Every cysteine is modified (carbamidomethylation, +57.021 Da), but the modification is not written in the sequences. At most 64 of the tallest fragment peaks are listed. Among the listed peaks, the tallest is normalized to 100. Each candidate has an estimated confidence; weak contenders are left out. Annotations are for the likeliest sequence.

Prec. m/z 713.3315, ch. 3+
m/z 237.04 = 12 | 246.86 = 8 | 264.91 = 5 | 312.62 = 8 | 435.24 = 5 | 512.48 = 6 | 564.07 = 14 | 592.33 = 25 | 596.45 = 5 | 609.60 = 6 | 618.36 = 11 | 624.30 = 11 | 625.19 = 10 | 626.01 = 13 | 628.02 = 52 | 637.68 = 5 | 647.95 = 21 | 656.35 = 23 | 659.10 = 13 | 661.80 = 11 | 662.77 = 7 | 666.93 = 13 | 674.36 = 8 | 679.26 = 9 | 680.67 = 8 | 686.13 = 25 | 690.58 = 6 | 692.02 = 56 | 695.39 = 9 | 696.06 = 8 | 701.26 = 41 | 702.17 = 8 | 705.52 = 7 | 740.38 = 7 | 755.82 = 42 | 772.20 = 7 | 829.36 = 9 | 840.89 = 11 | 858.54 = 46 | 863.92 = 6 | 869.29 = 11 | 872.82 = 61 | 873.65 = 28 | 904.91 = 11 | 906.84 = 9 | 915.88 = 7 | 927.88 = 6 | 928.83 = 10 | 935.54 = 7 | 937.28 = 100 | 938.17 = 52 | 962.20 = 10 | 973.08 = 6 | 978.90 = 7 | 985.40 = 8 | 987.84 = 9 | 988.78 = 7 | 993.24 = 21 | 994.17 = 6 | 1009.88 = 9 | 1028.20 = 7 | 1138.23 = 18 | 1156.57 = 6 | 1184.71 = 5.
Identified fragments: y6 (740.38) | y7 (869.29) | y7++ (435.24) | y10++ (564.07) | y11++ (592.33) | y12++ (656.35) | y13++ (692.02) | y14++ (755.82) | y15++ (829.36) | y16++ (872.82) | y17++ (937.28) | y18++ (987.84) | y18+++ (659.10) | b2 (264.91) | b5 (628.02) | y16-H2O++ (863.92) | y18-H2O++ (978.90) | b2-H2O (246.86) | b11-H2O (1138.23) | b17-H2O++ (904.91) | a2 (237.04)
Potential peptides: {"YTESM[Oxidation]QAQGGSLEDLLSHR": 0.99}
Mods: oxidation on M5; Formula: C88H140N26O34S; Matched intensity: 48%; Bonds covered: 11 of 18; Source protein: DNA gyrase subunit B (gyrB, B2URM5); Position in protein: 627-645

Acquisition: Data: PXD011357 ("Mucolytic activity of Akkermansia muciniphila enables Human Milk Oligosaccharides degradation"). This sample is of Akkermansia muciniphila ATCC BAA-835 origin. Enzyme used for proteolysis: trypsin. The instrument was LTQ Orbitrap, and the fragmentation method was CID. Expect fragment mass errors of up to 0.5 m/z.